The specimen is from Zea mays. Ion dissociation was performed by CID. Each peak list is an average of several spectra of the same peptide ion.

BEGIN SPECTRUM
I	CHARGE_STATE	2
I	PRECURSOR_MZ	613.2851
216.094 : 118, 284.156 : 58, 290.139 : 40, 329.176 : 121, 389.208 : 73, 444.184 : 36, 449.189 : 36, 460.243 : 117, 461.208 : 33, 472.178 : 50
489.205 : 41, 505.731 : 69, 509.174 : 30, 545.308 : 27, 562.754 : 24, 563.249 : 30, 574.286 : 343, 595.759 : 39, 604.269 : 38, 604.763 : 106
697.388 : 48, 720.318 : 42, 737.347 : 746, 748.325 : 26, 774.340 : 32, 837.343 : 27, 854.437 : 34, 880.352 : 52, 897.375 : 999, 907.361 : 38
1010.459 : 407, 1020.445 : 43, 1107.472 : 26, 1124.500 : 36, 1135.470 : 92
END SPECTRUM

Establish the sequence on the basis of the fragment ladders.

For the precursor at m/z 613.2851 in charge state 2+, the neutral mass is 1224.556 Da.

From the C-terminus, the y series, with water plus one proton (19.018) as its origin:
y2 290.139: +271.121 = a gap consistent with D + R
y3 389.208: +99.069 = V
y4 460.243: +71.035 = A
y5 574.286: +114.043 = N
y6 737.347: +163.061 = Y
y? 897.375: +160.028 = a gap consistent with C + G
y? 1010.459: +113.084 = L/I
y? 1124.500: +114.041 = N
Whole peptide (MH+) minus the last y ion: 101.06 = T

Stepping through the b ions from the N-terminus, beginning from a proton (1.007):
b2 216.094: +215.087 = a gap consistent with N + T, or Q + S
b3 329.176: +113.082 = L/I
b? 489.205: +160.029 = a gap consistent with C + G
b? 837.343: +348.138 = a gap that this step does not resolve
The gap from the last b ion to the whole peptide (MH+, less water) is 370.21, which corresponds to a gap that this step does not resolve

Result: TNL[gap 160.029]YNAV[gap 271.121], incomplete where a mass is shown. L stands for leucine or isoleucine, which have the same mass.

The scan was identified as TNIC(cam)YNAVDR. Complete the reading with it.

160.029 = C(cam) (calculated 160.031)
271.121 = DR (calculated 271.128)
The whole peptide comes to 1224.556 Da, against 1224.556 measured.

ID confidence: confident
Ions assigned: 216.094 (b2), 290.139 (y2), 329.176 (b3), 389.208 (y3), 449.189 (y7 2+), 460.243 (y4), 461.208 (a4), 472.178 (b4-NH3), 489.205 (b4), 505.731 (y8 2+), 509.174 (internal C(cam)YNA), 562.754 (y9 2+), 563.249 (y9 2+ isotope), 574.286 (y5), 604.269 (prec-H2O 2+), 604.763 (prec-NH3 2+), 720.318 (y6-NH3), 737.347 (y6), 837.343 (b7), 880.352 (y7-NH3), 897.375 (y7), 1010.459 (y8), 1107.472 (y9-NH3), 1124.500 (y9)